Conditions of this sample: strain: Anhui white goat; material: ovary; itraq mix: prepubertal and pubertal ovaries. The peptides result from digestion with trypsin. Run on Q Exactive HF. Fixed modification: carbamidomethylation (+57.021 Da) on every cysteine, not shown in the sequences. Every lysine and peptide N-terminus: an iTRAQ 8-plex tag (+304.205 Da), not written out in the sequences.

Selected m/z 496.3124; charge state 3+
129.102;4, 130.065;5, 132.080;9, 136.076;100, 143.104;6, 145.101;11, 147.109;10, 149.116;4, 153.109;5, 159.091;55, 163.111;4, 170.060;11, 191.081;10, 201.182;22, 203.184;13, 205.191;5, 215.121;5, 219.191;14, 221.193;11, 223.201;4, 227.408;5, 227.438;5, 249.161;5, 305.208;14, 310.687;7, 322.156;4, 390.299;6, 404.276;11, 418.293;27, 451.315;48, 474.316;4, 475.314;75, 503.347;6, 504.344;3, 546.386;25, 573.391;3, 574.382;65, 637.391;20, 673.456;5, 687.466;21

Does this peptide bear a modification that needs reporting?
No, none.

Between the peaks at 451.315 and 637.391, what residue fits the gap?
The separation is 186.076, consistent with tryptophan (W) at residue mass 186.079.

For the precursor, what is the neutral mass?
The m/z less the proton mass (1.00728), all multiplied by 3, is 1485.915 Da.

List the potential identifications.
LGVLYWK (0.99)

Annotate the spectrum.
m/z 136.076: Y immonium
m/z 159.091: W immonium
m/z 305.208: cleaved tag
m/z 310.687: y2-NH3^2
m/z 390.299: a1
m/z 418.293: b1
m/z 451.315: y1
m/z 475.314: b2
m/z 546.386: a3
m/z 574.382: b3
m/z 637.391: y2
m/z 687.466: b4

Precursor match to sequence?
A theoretical m/z of 496.3129 puts the error at -1.0 ppm.

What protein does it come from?
Acireductone dioxygenase (ADI1, A0A452EWZ2), residues 34 to 40.

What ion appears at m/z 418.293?
m/z 418.293 is b1: the first residue (L), charge 1+.